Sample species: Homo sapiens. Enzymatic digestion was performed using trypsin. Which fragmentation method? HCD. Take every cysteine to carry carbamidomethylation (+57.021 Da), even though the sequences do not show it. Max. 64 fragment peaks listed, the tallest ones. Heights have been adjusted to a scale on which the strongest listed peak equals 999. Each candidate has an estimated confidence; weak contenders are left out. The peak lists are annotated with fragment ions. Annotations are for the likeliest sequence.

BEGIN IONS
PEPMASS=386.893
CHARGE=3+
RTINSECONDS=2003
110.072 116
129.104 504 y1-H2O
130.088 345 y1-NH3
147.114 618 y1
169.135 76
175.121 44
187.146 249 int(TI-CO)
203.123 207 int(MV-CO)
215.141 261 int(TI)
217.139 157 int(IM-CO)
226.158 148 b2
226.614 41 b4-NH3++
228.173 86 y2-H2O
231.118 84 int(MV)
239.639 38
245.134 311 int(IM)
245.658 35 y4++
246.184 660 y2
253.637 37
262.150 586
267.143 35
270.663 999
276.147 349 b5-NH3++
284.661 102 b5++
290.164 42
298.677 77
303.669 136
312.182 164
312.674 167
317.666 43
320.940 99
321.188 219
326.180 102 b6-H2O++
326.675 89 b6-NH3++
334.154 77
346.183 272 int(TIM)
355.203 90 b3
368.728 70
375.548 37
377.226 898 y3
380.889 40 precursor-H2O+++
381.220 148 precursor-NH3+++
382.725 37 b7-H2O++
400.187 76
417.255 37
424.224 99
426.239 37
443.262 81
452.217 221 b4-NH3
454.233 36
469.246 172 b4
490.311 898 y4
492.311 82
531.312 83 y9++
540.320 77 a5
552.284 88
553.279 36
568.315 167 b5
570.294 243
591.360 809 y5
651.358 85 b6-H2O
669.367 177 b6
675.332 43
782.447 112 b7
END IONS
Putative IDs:
  PKENVTIMVK, 99%
Modified residues: none
Monoisotopic mass: 1157.6478 Da
Protein match: T-lymphocyte surface antigen Ly-9 (LY9, Q9HBG7)
Residues: 92-101
Protein's organism: Homo sapiens
Order not shown by the fragments: none